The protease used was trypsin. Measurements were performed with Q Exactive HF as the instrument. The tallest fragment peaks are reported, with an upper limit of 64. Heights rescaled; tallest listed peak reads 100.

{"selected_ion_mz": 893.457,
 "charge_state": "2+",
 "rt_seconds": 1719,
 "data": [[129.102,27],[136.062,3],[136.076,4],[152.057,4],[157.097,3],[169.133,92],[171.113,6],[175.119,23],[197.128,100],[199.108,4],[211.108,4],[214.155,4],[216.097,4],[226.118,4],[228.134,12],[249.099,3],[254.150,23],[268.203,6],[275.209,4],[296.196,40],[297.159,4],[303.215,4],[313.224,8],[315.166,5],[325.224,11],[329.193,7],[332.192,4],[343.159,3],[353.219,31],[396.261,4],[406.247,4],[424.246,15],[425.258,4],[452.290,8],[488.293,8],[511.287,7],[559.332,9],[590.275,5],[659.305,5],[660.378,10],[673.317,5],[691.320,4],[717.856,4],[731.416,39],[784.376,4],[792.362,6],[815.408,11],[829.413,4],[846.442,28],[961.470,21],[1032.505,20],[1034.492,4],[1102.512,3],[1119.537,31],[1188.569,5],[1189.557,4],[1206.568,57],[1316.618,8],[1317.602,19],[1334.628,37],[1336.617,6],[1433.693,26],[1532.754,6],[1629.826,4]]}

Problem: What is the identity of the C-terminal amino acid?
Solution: Residue: arginine (R).

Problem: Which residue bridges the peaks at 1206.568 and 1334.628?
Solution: Spacing 128.060 -> glutamine (Q), residue mass 128.059.

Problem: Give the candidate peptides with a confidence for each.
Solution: GVPVVQSSADDATAGQKR (prob. 99%)

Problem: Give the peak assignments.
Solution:
- 129.10: a2
- 157.10: b2
- 169.13: internal-VP-CO
- 175.12: y1
- 197.13: internal-VP
- 216.10: internal-QS
- 228.13: internal-VQ
- 254.15: b3
- 296.20: internal-VPV
- 303.22: y2
- 315.17: internal-VQS
- 325.22: a4
- 353.22: b4
- 452.29: b5
- 488.29: y4
- 511.29: internal-PVVQS
- 559.33: y5
- 659.31: y13-NH3++
- 660.38: y6
- 731.42: y7
- 815.41: y16++
- 829.41: y8-NH3
- 846.44: y8
- 961.47: y9
- 1032.51: y10
- 1102.51: y11-NH3
- 1119.54: y11
- 1188.57: y12-H2O
- 1206.57: y12
- 1316.62: y13-H2O
- 1317.60: y13-NH3
- 1334.63: y13
- 1433.69: y14
- 1532.75: y15
- 1629.83: y16

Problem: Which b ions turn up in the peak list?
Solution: b2, b3, b4 and b5.

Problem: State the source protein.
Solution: La protein homolog (CNMCM8927_003781, A0AAN5YTS0, Aspergillus lentulus), residues 363 to 380; it is shared, with other genes numbering 1.

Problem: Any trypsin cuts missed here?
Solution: Cleavage did not occur after K17; the total is 1.